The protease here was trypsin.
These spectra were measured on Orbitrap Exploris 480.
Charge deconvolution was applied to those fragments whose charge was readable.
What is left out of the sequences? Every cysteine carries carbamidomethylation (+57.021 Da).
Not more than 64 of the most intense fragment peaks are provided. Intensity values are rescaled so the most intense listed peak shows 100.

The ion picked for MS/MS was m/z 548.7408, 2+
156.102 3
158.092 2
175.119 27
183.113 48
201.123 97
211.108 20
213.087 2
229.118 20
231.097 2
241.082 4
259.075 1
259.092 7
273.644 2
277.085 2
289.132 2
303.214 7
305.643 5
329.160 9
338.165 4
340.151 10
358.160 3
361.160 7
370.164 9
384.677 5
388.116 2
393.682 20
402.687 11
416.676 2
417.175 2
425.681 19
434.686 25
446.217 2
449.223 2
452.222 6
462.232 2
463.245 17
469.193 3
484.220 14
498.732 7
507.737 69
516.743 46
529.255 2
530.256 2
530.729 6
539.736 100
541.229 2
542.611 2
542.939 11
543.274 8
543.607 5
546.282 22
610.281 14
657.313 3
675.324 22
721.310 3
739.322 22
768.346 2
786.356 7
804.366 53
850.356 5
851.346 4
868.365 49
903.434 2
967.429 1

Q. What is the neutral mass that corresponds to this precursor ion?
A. M = (m/z − 1.00728) × 2 = 1095.467 Da.

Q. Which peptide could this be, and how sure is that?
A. EVEEM(ox)CKR
Reliability: confident

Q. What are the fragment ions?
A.
175.119	y1
303.214	y2
463.245	y3
610.281	y4
305.643	y4++
739.322	y5
370.164	y5++
868.365	y6
434.686	y6++
967.429	y7
484.220	y7++
229.118	b2
358.160	b3
158.092	y1-NH3
446.217	y3-NH3
546.282	y4-CH4SO
273.644	y4-CH4SO++
675.324	y5-CH4SO
721.310	y5-H2O
338.165	y5-CH4SO++
361.160	y5-H2O++
804.366	y6-CH4SO
850.356	y6-H2O
851.346	y6-NH3
402.687	y6-CH4SO++
425.681	y6-H2O++
903.434	y7-CH4SO
452.222	y7-CH4SO++
211.108	b2-H2O
340.151	b3-H2O
469.193	b4-H2O
201.123	a2
516.743	parent-CH4SO++
539.736	parent-H2O++
231.097	EE-CO internal
241.082	EE-H2O internal
259.075	EM(ox)-H2O internal
259.092	EE internal
277.085	EM(ox) internal
289.132	CK internal

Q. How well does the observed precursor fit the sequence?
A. Since the calculated m/z is 548.7417, the error works out to -1.7 ppm.

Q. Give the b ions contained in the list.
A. b2 and b3.

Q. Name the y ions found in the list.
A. y1, y2, y3, y4, y5, y6 and y7.

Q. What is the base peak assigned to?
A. At m/z 539.736: parent-H2O++, corresponding to the whole peptide after loss of water.